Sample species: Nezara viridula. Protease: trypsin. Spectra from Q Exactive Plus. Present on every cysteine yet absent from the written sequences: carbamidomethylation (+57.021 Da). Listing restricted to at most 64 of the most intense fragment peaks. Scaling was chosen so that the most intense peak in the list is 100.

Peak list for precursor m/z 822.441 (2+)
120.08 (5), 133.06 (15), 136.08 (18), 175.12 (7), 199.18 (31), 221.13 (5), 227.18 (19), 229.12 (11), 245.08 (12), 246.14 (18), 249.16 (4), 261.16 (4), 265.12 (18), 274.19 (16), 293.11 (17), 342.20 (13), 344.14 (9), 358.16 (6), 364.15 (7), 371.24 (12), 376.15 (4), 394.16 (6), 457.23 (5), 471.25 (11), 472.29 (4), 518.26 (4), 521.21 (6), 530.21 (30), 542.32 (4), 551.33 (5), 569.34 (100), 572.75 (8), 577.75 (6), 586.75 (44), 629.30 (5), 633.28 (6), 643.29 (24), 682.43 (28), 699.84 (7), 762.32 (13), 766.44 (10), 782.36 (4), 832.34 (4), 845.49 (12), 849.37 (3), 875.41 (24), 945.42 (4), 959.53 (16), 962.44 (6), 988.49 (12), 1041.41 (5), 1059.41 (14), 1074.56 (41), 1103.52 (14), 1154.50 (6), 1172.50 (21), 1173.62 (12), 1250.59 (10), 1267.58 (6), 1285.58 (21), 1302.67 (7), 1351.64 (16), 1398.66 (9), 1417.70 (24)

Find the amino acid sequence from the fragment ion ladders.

The precursor's neutral mass is 1642.867 Da, given m/z 822.441 and charge 2+.

y ions in order from the C-terminus, measured from water plus a proton (19.018):
y1 175.12: +156.10 = R
y2 274.19: +99.07 = V
y3 371.24: +97.05 = P
y4 472.29: +101.05 = T
y5 569.34: +97.05 = P
y6 682.43: +113.09 = L/I
y7 845.49: +163.06 = Y
y8 959.53: +114.04 = N
y9 1074.56: +115.03 = D
y10 1173.62: +99.06 = V
y11 1302.67: +129.05 = E
y12 1417.70: +115.03 = D
From the end of the y ladder to the whole peptide (MH+): 226.17 = maybe L/I + L/I

Reading from the N-terminal end, the b series starts at a proton (1.007):
b2 227.18: +226.17 = maybe L/I + L/I
b3 342.20: +115.02 = D
b4 471.25: +129.05 = E
b 962.44: +491.19 = a gap of unknown composition

Putting the steps together: [226.17]DEVDNYLPTPVR. This is not a full sequence. L stands for leucine or isoleucine, which have the same mass.

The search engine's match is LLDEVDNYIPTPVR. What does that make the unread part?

LL accounts for the 226.17 gap (calc. 226.168).
The peptide's calculated mass is 1642.857 Da.

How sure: fairly confident
Peaks accounted for: 136.08 = Imm-Y, 175.12 = y1, 199.18 = a2, 227.18 = b2, 229.12 = internal LD, 245.08 = internal DE, 274.19 = y2, 342.20 = b3, 344.14 = internal DEV, 358.16 = internal LDE, 371.24 = y3, 457.23 = internal LDEV, 471.25 = b4, 472.29 = y4, 551.33 = y5-H2O, 569.34 = y5, 682.43 = y6, 782.36 = b7-NH3, 845.49 = y7, 945.42 = b8-NH3, 959.53 = y8, 962.44 = b8, 1074.56 = y9, 1173.62 = y10, 1302.67 = y11, 1417.70 = y12
Probable second peptide in the scan: EHSFHEYEILILN/2 at m/z 822.41, with 133.06 = y1, 246.14 = y2, 1059.41 = b8, 1172.50 = b9, 1285.58 = b10, 1398.66 = b11